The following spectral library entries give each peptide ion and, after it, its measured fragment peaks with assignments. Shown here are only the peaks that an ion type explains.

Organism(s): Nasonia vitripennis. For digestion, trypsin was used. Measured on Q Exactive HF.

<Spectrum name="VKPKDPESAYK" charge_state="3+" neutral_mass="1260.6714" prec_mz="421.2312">
<Mz>102.06 129.10 130.09 136.08 147.11 228.17 310.17 341.18 347.68 468.25 469.23 517.76 581.80 694.34 809.36 937.46</Mz>
<intensity>1 100 7 6 11 1 2 6 1 2 3 18 1 15 11 4</intensity>
<annotation>"imm(E)" "y1-H2O" "y1-NH3" "imm(Y)" "y1" "b2" "y2" "PKD internal" "y6^2+" "y4" "y8^2+" "y9^2+" "y10^2+" "y6" "y7" "y8"</annotation>
</Spectrum>
How sure: very high, 99%

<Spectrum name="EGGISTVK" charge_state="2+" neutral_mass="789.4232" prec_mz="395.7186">
<Mz>72.08 84.04 84.08 86.10 101.11 102.06 129.10 130.09 143.12 147.11 169.06 171.08 171.11 173.13 187.07 189.09 201.12 228.17 246.18 331.20 339.17 347.23 387.20 416.25 426.20 434.26 547.35 604.37 661.38</Mz>
<intensity>10 12 39 81 2 11 38 15 53 34 20 2 6 2 1 4 4 2 18 1 10 16 4 7 4 100 2 7 4</intensity>
<annotation>"imm(V)" "imm(E-H2O)" "imm(K-NH3)" "imm(L/I)" "imm(K)" "a1" "y1-H2O" "y1-NH3" "GI-CO internal" "y1" "b2-H2O" "ST-H2O internal" "GI internal" "IS-CO internal" "b2" "ST internal" "IS internal" "y2-H2O" "y2" "y7^2+" "b4-H2O" "y3" "precursor-NH3^2+" "y4-H2O" "b5-H2O" "y4" "y5" "y6" "y7"</annotation>
</Spectrum>
How sure: very high, 99%

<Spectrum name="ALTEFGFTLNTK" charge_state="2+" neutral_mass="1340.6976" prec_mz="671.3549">
<Mz>102.06 120.08 129.10 130.09 147.11 157.13 185.13 248.16 268.17 286.18 345.18 362.20 397.21 475.28 576.34 780.43 927.49 1056.53 1157.59</Mz>
<intensity>19 100 61 22 37 53 40 19 7 7 6 15 6 7 22 43 39 19 17</intensity>
<annotation>"imm(E)" "imm(F)" "y1-H2O" "y1-NH3" "y1" "a2" "b2" "y2" "b3-H2O" "b3" "y3-NH3" "y3" "b4-H2O" "y4" "y5" "y7" "y8" "y9" "y10"</annotation>
</Spectrum>
How sure: very high, 99%

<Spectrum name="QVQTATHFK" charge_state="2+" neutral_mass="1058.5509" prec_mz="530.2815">
<Mz>84.05 84.08 101.07 110.07 120.08 129.10 130.09 147.11 200.14 210.12 211.11 228.13 294.18 339.17 408.21 431.24 521.28 521.78 532.29 603.32 704.37 814.43 815.41 832.44 931.49</Mz>
<intensity>10 43 27 25 9 100 19 52 50 12 14 11 17 15 13 7 42 43 11 17 33 8 19 16 8</intensity>
<annotation>"imm(Q-NH3)" "imm(K-NH3)" "a1" "imm(H)" "imm(F)" "y1-H2O" "y1-NH3" "y1" "a2" "b2-H2O" "b2-NH3" "b2" "y2" "b3-NH3" "y7-NH3^2+" "y3" "precursor-H2O^2+" "precursor-NH3^2+" "y4" "y5" "y6" "y7-H2O" "y7-NH3" "y7" "y8"</annotation>
</Spectrum>
How sure: very high, 99%